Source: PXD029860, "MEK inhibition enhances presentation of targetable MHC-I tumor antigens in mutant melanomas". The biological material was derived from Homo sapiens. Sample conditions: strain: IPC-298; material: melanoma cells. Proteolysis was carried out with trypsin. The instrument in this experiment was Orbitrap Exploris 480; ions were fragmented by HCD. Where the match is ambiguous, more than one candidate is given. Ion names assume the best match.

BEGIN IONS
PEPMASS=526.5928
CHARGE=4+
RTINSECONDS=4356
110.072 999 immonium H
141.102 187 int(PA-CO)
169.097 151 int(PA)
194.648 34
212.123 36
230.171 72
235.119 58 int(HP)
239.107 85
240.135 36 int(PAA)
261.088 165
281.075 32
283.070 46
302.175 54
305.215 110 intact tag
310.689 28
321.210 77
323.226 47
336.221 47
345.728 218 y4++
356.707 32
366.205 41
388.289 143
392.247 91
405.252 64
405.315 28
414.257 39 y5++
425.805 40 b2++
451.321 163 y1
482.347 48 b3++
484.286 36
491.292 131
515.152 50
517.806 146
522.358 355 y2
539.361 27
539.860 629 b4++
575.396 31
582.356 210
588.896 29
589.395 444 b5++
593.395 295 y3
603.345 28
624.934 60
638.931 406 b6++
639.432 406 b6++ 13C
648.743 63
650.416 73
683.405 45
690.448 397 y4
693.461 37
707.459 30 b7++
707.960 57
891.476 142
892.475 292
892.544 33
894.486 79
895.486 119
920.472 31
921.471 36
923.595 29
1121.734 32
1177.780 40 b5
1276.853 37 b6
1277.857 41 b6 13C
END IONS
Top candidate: (tmtpro)-K(tmtpro)LLDVVHPAAK(tmtpro), confident, 99%
Elemental formula: C79[13C]21H170N18[15N]6O23; Mass error: +1.1 ppm; Explained intensity: 64%; Bond coverage: 9 of 10; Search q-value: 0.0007; Source protein: T-complex protein 1 subunit eta (CCT7, Q99832); Organism: Homo sapiens; Precursor neutral mass: 2102.342 Da; Peptide ends: one end was not made by the enzyme; Stretches of unproven order: K1-L2